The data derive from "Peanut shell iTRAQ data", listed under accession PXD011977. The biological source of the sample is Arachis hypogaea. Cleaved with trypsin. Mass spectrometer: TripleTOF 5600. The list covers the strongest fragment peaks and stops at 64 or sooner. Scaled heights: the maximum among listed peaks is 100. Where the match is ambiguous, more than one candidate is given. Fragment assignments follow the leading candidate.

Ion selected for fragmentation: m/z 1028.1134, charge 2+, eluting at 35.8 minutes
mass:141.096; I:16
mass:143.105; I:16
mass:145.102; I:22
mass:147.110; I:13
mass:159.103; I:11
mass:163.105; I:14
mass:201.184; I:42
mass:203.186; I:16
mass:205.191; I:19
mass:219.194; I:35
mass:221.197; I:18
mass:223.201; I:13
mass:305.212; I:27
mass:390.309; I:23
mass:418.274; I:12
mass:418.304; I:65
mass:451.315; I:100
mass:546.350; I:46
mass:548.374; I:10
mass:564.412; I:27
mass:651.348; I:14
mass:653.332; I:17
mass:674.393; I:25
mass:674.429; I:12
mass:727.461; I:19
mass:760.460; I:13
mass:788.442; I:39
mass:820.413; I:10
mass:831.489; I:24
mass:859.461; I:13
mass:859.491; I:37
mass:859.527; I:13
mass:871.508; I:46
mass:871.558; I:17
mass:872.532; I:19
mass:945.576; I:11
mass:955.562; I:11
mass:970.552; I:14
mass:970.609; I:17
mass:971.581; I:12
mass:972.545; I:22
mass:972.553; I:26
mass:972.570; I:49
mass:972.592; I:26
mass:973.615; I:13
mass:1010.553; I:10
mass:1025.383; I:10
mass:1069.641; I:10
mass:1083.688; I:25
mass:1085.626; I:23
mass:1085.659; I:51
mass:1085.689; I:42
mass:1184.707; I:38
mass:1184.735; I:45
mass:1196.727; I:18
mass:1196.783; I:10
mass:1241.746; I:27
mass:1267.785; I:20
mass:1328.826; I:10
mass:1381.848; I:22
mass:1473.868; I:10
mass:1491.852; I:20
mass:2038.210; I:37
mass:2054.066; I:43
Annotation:
mz,ion
451.315,y(1)
418.304,b(1)
1085.659,b(7)
972.570,b(6)
871.508,y(5)
546.350,b(2)
1184.735,b(8)
788.442,b(4)
859.491,b(5)
564.412,y(2)
305.212,tag ion
1241.746,b(9)
1083.688,y(7)
831.489,a(5)
390.309,a(1)
1381.848,y(10)
1267.785,y(9)
1491.852,b(11)
727.461,y(3)
970.609,y(6)
760.460,a(4)
674.429,b(3)
955.562,b(6)-NH3
1328.826,b(10)
1473.868,b(11)-H2O
1196.783,y(8)
Likeliest peptide: [iTRAQ8plex]-LQQNALLVGSYLK[iTRAQ8plex] (confidence 99%)
Modified residues: an iTRAQ 8-plex tag on the N-terminus and an iTRAQ 8-plex tag on K13 | Molecular formula: C80[13C]14H159N23[15N]2O25 | Bond coverage: 12 of 12 | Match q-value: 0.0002 | Protein's organism: Arachis hypogaea | Observed mass: 2054.212 Da | Order taken from the database: none